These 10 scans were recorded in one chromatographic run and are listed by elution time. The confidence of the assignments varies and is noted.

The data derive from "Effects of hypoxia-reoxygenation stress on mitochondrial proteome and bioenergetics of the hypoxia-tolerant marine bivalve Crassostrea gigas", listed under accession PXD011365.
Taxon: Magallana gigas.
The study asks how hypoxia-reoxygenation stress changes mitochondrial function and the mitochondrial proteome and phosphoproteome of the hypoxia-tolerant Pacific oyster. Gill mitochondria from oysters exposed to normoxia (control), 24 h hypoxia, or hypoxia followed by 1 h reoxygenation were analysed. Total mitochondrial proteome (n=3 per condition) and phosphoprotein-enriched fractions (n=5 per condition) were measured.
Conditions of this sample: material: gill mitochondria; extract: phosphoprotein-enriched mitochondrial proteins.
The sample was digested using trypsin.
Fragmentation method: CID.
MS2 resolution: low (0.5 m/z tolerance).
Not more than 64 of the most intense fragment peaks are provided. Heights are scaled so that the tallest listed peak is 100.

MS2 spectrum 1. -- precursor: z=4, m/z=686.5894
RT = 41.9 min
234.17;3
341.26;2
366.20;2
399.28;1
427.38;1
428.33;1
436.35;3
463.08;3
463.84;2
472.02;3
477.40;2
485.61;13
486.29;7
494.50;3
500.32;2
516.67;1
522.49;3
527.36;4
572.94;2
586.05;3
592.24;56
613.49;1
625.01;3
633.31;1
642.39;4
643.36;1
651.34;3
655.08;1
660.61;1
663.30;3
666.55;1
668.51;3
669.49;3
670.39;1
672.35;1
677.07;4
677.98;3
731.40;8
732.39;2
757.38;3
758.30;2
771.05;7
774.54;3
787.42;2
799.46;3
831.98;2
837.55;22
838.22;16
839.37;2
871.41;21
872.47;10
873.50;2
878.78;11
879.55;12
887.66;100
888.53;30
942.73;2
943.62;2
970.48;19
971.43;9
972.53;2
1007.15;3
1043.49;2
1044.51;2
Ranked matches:
- RAISVDDNVPETESKDQKPVADDSK (0.99)
Calculated mass: 2742.3308 Da
Error: -0.8 ppm
Explained intensity: 62%
Bonds covered: 7 of 24
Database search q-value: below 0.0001
Order not fixed by the main ion series: R1-V5, D7-N8, P10-E11, T12-K18, P19-D23, S24-K25
Fragment ions:
y2	234.17
y7	731.40
y14++	774.54
y16++	887.66
y16+++	592.24
b5	527.36
b6	642.39
b8	871.41
b8++	436.35
b9	970.48
b18++	1007.15
b23+++	837.55
b16++ or y16-H2O++	878.78
b6 isotope	643.36
y7 isotope	732.39
b8 isotope	872.47
b9 isotope	971.43

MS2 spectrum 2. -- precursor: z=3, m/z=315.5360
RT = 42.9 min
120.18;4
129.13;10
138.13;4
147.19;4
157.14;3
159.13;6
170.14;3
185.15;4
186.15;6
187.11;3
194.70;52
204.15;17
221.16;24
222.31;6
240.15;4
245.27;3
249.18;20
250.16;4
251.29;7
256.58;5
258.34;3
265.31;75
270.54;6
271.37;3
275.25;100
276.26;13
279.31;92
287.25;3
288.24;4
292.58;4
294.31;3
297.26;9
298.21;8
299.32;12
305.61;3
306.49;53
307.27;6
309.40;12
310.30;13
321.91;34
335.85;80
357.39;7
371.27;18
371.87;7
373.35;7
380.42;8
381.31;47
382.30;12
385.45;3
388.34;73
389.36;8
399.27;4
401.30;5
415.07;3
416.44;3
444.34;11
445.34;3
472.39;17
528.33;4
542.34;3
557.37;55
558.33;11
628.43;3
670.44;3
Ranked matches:
- FKPALLAGK (0.99)
Calculated mass: 943.5855 Da
Error: +0.7 ppm
Explained intensity: 45%
Bonds covered: 6 of 8
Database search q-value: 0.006
Order not fixed by the main ion series: F1-P3
Fragment ions:
y1	147.19
y2	204.15
y3	275.25
y4	388.34
y4++	194.70
y5++	251.29
b3	373.35
b4	444.34
b5	557.37
b5++	279.31
b6	670.44
y1-H2O	129.13
b7++ or y4-NH3	371.27
y4 isotope	389.36
b4 isotope	445.34
b5 isotope	558.33

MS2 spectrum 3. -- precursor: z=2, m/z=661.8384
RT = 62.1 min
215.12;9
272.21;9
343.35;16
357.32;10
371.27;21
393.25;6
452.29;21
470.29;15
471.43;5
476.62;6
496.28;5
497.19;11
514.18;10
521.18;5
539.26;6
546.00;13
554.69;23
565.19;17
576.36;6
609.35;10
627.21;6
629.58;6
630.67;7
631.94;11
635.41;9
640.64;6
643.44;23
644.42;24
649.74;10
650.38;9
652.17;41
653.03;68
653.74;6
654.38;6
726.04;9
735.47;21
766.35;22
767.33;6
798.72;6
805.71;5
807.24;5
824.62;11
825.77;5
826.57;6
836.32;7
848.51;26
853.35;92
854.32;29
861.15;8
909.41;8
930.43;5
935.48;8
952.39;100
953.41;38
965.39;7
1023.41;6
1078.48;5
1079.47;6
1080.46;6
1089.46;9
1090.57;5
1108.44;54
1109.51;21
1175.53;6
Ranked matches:
- TIGVVSNSGDFAR (0.99)
Calculated mass: 1321.6626 Da
Error: -0.3 ppm
Explained intensity: 63%
Bonds covered: 8 of 12
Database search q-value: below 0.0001
Order not fixed by the main ion series: T1-I2, G9-D10, F11-R13
Fragment ions:
y3	393.25
y5	565.19
y6	652.17
y7	766.35
y8	853.35
y9	952.39
y9++	476.62
y11	1108.44
y11++	554.69
b2	215.12
b3	272.21
b4	371.27
b5	470.29
b10	930.43
y8-NH3	836.32
y9-NH3	935.48
b5-H2O	452.29
b6-H2O	539.26
b7-NH3	654.38
precursor-H2O++	653.03
b5 isotope	471.43
y7 isotope	767.33
y8 isotope	854.32
y9 isotope	953.41
y11 isotope	1109.51

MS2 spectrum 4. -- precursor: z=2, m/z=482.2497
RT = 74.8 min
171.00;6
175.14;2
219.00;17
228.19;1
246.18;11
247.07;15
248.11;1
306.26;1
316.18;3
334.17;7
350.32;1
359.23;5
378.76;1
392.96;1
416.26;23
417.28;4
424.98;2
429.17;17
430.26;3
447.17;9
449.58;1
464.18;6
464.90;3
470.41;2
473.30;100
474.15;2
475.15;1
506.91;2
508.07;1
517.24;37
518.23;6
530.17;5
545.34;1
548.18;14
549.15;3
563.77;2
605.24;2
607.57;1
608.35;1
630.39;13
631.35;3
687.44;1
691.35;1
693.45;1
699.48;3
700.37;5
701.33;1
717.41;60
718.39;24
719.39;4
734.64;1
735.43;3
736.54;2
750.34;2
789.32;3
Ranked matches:
- DMSLTGIAR (0.99)
Calculated mass: 962.4855 Da
Error: -0.7 ppm
Explained intensity: 82%
Bonds covered: 8 of 8
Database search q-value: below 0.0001
Order not fixed by the main ion series: none
Fragment ions:
y1	175.14
y2	246.18
y3	359.23
y4	416.26
y5	517.24
y6	630.39
y7	717.41
y8++	424.98
b2	247.07
b3	334.17
b4	447.17
b5	548.18
b6	605.24
b8	789.32
y7-H2O	699.48
b3-H2O	316.18
b4-H2O	429.17
b5-H2O	530.17
a2	219.00
precursor-H2O++	473.30
y4 isotope	417.28
b4-H2O isotope	430.26
y5 isotope	518.23
b5 isotope	549.15
y6 isotope	631.35

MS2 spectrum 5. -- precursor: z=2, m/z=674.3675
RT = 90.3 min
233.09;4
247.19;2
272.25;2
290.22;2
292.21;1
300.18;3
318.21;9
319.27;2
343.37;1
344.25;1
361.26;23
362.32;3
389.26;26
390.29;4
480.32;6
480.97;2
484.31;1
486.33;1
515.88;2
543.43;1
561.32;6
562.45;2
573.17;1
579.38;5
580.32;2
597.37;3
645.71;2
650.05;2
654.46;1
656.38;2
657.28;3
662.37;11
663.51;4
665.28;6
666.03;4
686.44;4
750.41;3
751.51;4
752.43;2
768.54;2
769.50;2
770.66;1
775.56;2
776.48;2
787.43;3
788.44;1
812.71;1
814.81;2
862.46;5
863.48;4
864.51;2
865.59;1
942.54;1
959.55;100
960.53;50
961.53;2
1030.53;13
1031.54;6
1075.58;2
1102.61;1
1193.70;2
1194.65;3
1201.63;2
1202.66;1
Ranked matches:
- GPYAPSITPFAVK (0.50)
- GPYAPSLTPFAVK (0.50)
Fragment ions, taking the likeliest candidate:
y5	561.32
y6	662.37
y7	775.56
y8	862.46
y9	959.55
y9++	480.32
y10	1030.53
y10++	515.88
y11	1193.70
y11++	597.37
b3	318.21
b4	389.26
b7	686.44
b8	787.43
b10	1031.54
b11	1102.61
b12	1201.63
a3	290.22
a4	361.26
precursor-H2O++	665.28
b4 isotope	390.29
y5 isotope	562.45
y6 isotope	663.51
b8 isotope	788.44
y8 isotope	863.48
y9 isotope	960.53
b12 isotope	1202.66

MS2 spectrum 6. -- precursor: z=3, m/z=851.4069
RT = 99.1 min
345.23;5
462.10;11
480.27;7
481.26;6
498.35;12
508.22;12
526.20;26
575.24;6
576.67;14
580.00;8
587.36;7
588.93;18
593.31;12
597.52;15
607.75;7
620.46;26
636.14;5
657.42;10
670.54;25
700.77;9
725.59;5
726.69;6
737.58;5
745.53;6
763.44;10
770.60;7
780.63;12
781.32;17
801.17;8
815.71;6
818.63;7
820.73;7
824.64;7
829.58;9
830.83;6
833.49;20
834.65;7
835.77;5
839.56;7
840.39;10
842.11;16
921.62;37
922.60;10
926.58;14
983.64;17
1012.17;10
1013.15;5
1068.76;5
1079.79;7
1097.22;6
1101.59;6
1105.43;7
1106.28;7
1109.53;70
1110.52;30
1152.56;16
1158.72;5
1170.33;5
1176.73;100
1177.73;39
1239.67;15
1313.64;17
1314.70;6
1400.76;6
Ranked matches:
- NVQGMGPC[Carbamidomethyl]EQLVSPEPEISVEPR (0.90)
Calculated mass: 2551.2047 Da
Error: -2.3 ppm
Explained intensity: 22%
Bonds covered: 9 of 22
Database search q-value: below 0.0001
Order not fixed by the main ion series: N1-V2, G4-M5, G6-Q10, P14-E15, E17-R23
Fragment ions:
y7	829.58
y8	926.58
y10	1152.56
y11	1239.67
y11++	620.46
y13++	726.69
y18++	1012.17
y20++	1106.28
y21++	1170.33
b10	1101.59
b11++	607.75
b12	1313.64
b12++	657.42
b13	1400.76
b13++	700.77
y17++ or b18++	983.64
b12 isotope	1314.70

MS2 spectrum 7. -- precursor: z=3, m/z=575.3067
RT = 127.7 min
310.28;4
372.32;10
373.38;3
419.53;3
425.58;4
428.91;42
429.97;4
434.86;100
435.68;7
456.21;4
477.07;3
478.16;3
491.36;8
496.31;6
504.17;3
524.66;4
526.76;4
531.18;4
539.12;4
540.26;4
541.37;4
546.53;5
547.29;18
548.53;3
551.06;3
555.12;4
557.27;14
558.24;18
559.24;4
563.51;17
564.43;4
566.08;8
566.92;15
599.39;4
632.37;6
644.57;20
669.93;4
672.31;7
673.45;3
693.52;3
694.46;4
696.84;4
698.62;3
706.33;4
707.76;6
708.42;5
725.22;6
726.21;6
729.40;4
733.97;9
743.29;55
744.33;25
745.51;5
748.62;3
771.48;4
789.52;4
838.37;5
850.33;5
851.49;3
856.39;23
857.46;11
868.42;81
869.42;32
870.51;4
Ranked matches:
- AWSEVVAIPSQFVYK (0.90)
Calculated mass: 1722.8981 Da
Error: +0.1 ppm
Explained intensity: 58%
Bonds covered: 6 of 14
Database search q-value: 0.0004
Order not fixed by the main ion series: A1-W2, S3-V6, S10-V13, Y14-K15
Fragment ions:
y2	310.28
y6	771.48
y7	868.42
y7++	434.86
y13++	733.97
b6	672.31
b7	743.29
b7++	372.32
b8	856.39
b8++	428.91
b6 isotope	673.45
b7 isotope	744.33
b8 isotope	857.46
y7 isotope	869.42

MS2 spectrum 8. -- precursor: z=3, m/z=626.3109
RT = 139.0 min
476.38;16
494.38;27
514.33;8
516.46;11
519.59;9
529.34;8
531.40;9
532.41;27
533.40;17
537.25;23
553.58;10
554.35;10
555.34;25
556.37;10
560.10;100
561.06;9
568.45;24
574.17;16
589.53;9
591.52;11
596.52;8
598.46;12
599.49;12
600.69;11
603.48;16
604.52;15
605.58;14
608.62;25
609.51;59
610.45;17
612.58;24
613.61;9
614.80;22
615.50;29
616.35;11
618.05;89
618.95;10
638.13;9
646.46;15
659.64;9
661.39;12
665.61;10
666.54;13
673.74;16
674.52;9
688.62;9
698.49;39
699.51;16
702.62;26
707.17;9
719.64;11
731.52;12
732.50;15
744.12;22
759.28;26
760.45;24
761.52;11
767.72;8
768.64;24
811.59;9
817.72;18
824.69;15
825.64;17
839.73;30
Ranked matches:
- DNLGFLADADNQAPFLR (0.90)
Calculated mass: 1875.9115 Da
Error: -0.3 ppm
Explained intensity: 11%
Bonds covered: 4 of 16
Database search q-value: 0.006
Order not fixed by the main ion series: D1-L3, G4-L6, A7-Q12, P14-R17
Fragment ions:
y4	532.41
y5	603.48
y11++	609.51
y14++	767.72
b5-H2O	529.34
y6 or b7	731.52

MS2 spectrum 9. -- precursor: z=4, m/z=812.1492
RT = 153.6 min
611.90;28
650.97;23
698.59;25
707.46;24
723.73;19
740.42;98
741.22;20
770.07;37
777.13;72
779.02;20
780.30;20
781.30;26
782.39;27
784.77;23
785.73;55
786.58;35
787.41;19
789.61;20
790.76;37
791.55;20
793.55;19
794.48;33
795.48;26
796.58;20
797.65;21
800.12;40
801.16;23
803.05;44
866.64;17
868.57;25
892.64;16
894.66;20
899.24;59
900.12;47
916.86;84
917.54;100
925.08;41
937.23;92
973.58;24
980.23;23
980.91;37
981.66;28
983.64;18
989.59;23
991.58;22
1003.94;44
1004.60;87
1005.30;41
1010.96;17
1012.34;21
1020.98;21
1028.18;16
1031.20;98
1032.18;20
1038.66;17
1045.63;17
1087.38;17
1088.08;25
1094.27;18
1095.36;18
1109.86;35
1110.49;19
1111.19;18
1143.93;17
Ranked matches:
- SHDNTSYGPLIDLPDFSYLDGRPAPLTQR (0.90)
Calculated mass: 3244.5789 Da
Error: -3.5 ppm
Explained intensity: 15%
Bonds covered: 6 of 28
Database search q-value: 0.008
Order not fixed by the main ion series: S1-I11, D15-L19, D20-R22, P23-R29
Fragment ions:
y7	782.39
y10	1110.49
y15++	868.57
y16++	916.86
y17++	973.58
y18++	1031.20
b12++	650.97
b13++	707.46

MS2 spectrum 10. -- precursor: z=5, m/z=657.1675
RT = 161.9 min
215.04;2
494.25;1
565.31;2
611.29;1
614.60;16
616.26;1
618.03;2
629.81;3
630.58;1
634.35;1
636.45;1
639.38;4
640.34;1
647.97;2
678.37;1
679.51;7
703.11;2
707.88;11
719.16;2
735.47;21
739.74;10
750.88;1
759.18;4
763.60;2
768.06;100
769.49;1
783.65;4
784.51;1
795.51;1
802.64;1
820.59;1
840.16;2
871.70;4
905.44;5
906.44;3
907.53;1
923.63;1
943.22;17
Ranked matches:
- DVLQITPHEIKDTLIEMAYSLIEAGLIKK (0.90)
Calculated mass: 3280.7993 Da
Error: +0.6 ppm
Explained intensity: 14%
Bonds covered: 6 of 28
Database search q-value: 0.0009
Order not fixed by the main ion series: D1-Q4, T6-I15, M17-A18, Y19-L21, I22-K29
Fragment ions:
y8	871.70
y11++	618.03
y13++	719.16
y14++	783.65
y24+++	905.44
y25+++	943.22